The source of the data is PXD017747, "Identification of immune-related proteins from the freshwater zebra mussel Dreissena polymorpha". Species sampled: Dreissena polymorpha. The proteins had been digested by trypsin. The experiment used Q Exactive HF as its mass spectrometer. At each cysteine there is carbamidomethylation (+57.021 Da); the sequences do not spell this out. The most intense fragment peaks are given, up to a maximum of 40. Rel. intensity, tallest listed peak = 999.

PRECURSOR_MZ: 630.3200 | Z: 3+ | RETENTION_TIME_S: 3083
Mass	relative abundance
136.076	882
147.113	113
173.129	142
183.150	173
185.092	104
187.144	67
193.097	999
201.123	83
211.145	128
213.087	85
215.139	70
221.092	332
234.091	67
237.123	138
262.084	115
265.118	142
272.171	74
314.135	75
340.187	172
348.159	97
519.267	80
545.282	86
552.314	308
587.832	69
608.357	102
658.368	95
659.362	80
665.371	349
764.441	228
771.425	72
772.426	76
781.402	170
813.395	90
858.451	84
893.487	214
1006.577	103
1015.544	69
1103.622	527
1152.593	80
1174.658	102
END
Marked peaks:
| m/z | ion |
|---|---|
| 147.113 | y1 +K |
| 608.357 | y5 |
| 665.371 | y6 +G |
| 764.441 | y7 +V |
| 893.487 | y8 +E |
| 1006.577 | y9 +L |
| 1103.622 | y10 +P |
| 552.314 | y10^2 |
| 1174.658 | y11 +A |
| 587.832 | y11^2 |
| 221.092 | b2 +GY |
| 193.097 | a2 |
| 183.150 | int. PL-CO |
| 211.145 | int. PL |
| 237.123 | int. TY-CO |
| 265.118 | int. TY |
| 340.187 | int. PLE |
| 136.076 | Imm-Y |
Peptide candidates: {"GYETTYAPLEVGPHQVK": "very strong, 99%"}
Calculated mass: 1887.9367 Da | Matched intensity: 72% | Bonds covered: 9 of 16 | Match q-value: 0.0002 | Protein's organism: Dreissena polymorpha | Neutral mass: 1887.938 Da | Residues the ladder does not order: G1-Y2, E3-Y6, P13-V16